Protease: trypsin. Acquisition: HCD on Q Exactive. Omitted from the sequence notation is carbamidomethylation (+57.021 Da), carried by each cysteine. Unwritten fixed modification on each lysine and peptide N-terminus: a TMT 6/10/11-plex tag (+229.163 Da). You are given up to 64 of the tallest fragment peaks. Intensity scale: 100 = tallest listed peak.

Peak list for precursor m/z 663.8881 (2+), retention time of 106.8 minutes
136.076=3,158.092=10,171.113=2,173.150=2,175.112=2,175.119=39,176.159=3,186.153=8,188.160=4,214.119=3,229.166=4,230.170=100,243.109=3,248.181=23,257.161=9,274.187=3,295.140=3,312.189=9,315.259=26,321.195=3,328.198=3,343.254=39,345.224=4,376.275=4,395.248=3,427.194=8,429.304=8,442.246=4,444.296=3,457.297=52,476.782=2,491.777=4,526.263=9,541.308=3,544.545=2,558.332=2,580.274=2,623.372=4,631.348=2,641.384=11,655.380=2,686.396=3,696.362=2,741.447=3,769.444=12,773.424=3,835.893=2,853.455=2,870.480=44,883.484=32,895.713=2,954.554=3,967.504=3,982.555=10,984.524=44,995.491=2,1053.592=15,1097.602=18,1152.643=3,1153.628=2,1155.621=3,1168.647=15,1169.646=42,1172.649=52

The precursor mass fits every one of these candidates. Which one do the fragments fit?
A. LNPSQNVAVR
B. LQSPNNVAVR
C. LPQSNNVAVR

A, sequence LNPSQNVAVR. Matching b and y ions: 16 for A, 12 for B and 12 for C.

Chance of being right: 99%
Assignments: 230.17 whole tag; 457.30 b2; 870.48 y8; 984.52 y9; 175.12 y1; 343.25 b1; 883.48 b6; 315.26 a1; 1053.59 b8; 769.44 b5; 641.38 b4; 158.09 y1-17; 982.56 b7; 257.16 y2-17; 526.26 PSQNV internal; 427.19 NPSQ internal; 429.30 a2; 345.22 y3; 623.37 b4-18; 686.40 y6; 967.50 y9-17; 741.45 a5; 274.19 y2; 954.55 a7; 541.31 y5-17; 214.12 NV internal; 773.42 y7; 328.20 y3-17; 444.30 y4; 243.11 QN internal; 171.11 VA internal; 558.33 y5; 853.46 y8-17; 655.38 parent-17^2